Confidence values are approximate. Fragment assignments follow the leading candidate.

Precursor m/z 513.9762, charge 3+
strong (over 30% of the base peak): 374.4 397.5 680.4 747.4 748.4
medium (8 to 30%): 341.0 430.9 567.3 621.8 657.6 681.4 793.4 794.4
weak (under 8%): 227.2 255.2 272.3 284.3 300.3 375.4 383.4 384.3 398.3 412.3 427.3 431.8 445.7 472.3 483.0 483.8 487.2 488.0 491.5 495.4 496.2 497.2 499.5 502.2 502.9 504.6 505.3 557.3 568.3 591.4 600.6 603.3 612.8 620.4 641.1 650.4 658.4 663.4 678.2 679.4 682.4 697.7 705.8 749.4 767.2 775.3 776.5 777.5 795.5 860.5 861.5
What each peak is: 650.4 (y5+); 747.4 (y6+); 374.4 (y6++); 860.5 (y7+); 430.9 (y7++); 600.6 (y10++); 657.6 (y11++); 567.3 (b5+); 680.4 (b6+); 341.0 (b6++); 793.4 (b7+); 397.5 (b7++); 776.5 (b7-NH3+); 568.3 (b5+ isotope); 681.4 (b6+ isotope); 748.4 (y6+ isotope); 777.5 (b7-NH3+ isotope); 794.4 (b7+ isotope); 861.5 (y7+ isotope)
Likeliest peptide: ILNPELLPYNIIK - 0.99
Formula: C74H122N16O19 | Share of listed intensity explained: 80% | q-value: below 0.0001 | Species: Magallana gigas | Measured neutral mass: 1538.907 Da | Residues the ladder does not order: P4-E5, Y9-K13

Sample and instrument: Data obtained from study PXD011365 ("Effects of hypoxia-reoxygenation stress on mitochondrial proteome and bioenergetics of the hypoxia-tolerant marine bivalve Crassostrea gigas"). The sample derives from Magallana gigas. Conditions of this sample: material: gill mitochondria; extract: phosphoprotein-enriched mitochondrial proteins. Protease for the digest: trypsin. Expect fragment mass errors of up to 0.5 m/z.